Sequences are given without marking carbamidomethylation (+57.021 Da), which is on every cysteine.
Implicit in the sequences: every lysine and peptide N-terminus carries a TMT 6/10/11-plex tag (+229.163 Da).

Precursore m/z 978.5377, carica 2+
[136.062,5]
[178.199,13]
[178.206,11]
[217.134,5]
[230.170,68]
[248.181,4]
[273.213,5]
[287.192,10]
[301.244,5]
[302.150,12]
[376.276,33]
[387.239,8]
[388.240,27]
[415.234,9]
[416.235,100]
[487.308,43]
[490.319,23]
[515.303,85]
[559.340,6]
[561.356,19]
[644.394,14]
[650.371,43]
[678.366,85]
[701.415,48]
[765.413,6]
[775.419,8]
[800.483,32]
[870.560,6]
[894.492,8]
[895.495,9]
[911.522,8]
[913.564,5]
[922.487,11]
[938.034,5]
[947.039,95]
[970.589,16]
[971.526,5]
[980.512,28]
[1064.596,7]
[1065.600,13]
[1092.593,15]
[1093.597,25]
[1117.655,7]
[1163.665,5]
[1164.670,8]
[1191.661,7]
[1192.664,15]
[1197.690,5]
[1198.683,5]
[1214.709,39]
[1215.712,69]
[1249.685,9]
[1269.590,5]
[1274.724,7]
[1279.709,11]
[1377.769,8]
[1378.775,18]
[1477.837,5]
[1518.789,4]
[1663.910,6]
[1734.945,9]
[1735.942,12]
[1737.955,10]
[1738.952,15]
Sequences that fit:
#1 GEVYPFGIVGM(ox)ANK | 99%
Molecular formula: C84[13C]8H144N18[15N]2O24S; Monoisotopic mass: 1955.0592 Da; Mass error: +0.8 ppm; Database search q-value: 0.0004; Protein match: Cold shock domain-containing protein E1 (Csde1, Q91W50); Organism: Mus musculus; Order not shown by the fragments: G7-I8, G10-M11
Peaks accounted for: [(230.170, "intact tag"), (287.192, "b_1+"), (302.150, "int PFG"), (376.276, "y_1+"), (388.240, "a_2+"), (415.234, "int PFGI"), (416.235, "b_2+"), (487.308, "a_3+"), (490.319, "y_2+"), (515.303, "b_3+"), (561.356, "y_3+"), (644.394, "y_4-CH4SO+"), (650.371, "a_4+"), (678.366, "b_4+"), (701.415, "y_5-CH4SO+"), (765.413, "y_5+"), (775.419, "b_5+"), (800.483, "y_6-CH4SO+"), (894.492, "a_6+"), (895.495, "a_6+ isotope"), (913.564, "y_7-CH4SO+"), (922.487, "b_6+"), (970.589, "y_8-CH4SO+"), (1064.596, "a_8+"), (1092.593, "b_8+"), (1117.655, "y_9-CH4SO+"), (1163.665, "a_9+"), (1191.661, "b_9+"), (1214.709, "y_10-CH4SO+"), (1377.769, "y_11-CH4SO+")]

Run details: Sample species: Mus musculus. Recorded for this sample: run type: fraction series; material: liver; genotype: Hlcs floxed; time: 24 h fasted; tmt mix: eGFP-injected control and iCre-injected Hlcs liver knockout; fraction: 9. Digestion: trypsin. Fragmentation was carried out by HCD, with Orbitrap Fusion Lumos as the instrument.